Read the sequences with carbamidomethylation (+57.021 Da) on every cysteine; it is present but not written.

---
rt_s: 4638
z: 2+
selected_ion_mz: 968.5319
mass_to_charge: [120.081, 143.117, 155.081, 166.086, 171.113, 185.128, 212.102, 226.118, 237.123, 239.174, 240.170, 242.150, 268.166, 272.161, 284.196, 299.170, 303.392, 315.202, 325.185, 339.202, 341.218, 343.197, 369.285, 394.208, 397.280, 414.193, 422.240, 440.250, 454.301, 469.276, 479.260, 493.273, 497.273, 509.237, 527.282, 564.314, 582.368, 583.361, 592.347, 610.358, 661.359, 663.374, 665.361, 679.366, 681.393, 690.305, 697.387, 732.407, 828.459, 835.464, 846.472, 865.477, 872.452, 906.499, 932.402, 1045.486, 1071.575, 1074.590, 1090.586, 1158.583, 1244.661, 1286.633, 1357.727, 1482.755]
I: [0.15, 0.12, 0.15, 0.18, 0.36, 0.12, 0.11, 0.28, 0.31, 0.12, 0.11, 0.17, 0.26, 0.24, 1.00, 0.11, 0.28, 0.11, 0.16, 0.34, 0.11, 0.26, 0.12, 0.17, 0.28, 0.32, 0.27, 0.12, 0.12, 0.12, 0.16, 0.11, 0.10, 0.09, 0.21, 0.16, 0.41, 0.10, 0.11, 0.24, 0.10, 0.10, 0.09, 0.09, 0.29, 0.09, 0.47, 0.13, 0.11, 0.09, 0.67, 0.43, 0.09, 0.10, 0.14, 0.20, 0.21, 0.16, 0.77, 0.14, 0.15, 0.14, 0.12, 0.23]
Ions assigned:
  166.086 y1 +F
  237.123 y2 +A
  846.472 y9
  1071.575 y11 +PQ
  1482.755 y15
  171.113 b2 +AV
  284.196 b3 +I
  397.280 b4 +L
  454.301 b5 +G
  697.387 b7 +QD
  865.477 b9 +PA
  1090.586 b11 +PQ
  1244.661 b13 +PG
  828.459 y9-18
  143.117 a2
  369.285 a4
  155.081 internal PG
  185.128 internal LA
  226.118 internal PQ
  242.150 internal GLA
  268.166 internal PGL
  272.161 internal TGL
  299.170 internal LGQ
  339.202 internal PGLA
  343.197 internal GLAT
  394.208 internal PAPQ
  440.250 internal PGLAT
  493.273 internal PQPGL
  497.273 internal PGLATG
  564.314 internal PQPGLA
  120.081 immonium F
Putative IDs:
1. AVILGQDPAPQPGLATGLAF 99%
Calculated monoisotopic mass: 1935.0466 Da
Intensity explained: 62%
Bonds covered: 10 of 19
Measured neutral mass: 1935.049 Da
Specificity: one end was not made by the enzyme
Order not fixed by the main ion series: A1-V2, Q6-D7, P8-A9, P10-Q11, P12-G13, L14-L18

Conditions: Digestion protease: trypsin. Method used for fragmentation: HCD.